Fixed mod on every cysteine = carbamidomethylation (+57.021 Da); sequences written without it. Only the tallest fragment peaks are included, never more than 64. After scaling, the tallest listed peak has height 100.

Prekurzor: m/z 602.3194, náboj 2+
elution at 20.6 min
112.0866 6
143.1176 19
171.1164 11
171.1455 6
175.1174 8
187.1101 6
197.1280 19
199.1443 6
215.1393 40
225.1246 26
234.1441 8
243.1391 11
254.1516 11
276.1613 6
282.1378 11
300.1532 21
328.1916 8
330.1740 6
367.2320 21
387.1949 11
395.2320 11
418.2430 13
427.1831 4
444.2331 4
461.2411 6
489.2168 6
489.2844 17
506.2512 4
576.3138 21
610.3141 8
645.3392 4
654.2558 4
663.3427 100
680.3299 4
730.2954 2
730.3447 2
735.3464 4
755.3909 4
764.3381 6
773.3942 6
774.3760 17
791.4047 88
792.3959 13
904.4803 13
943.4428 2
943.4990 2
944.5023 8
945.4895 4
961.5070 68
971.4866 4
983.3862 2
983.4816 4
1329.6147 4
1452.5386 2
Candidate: EIGLQSSAAATR (confidence 0.99)
Modified residues: none | Monoisotopic mass: 1202.6255 Da | Error: -1.1 ppm | Bonds covered: 9 of 11 | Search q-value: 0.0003 | Protein: Protein MOR1 (LOC101502745, A0A1S2XZS2) | Residues: 766-777
Peak assignments: 112.0866 is immonium R-NH3, 175.1174 is y1, 215.1393 is a2, 225.1246 is b2-H2O, 276.1613 is y2, 300.1532 is b3, 330.1740 is y3-NH3, 387.1949 is y8-H2O 2+, 395.2320 is b4-H2O, 418.2430 is y4, 444.2331 is y9-NH3 2+, 489.2844 is y5, 576.3138 is y6, 610.3141 is b6-H2O, 645.3392 is y7-H2O, 663.3427 is y7, 773.3942 is y8-H2O, 774.3760 is y8-NH3, 791.4047 is y8, 904.4803 is y9, 943.4990 is y10-H2O, 961.5070 is y10

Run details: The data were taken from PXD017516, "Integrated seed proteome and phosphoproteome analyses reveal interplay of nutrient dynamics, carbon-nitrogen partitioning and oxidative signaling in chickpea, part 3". Taxonomy: Cicer arietinum. Peptides were generated by digestion with trypsin. The instrument used was TripleTOF 6600.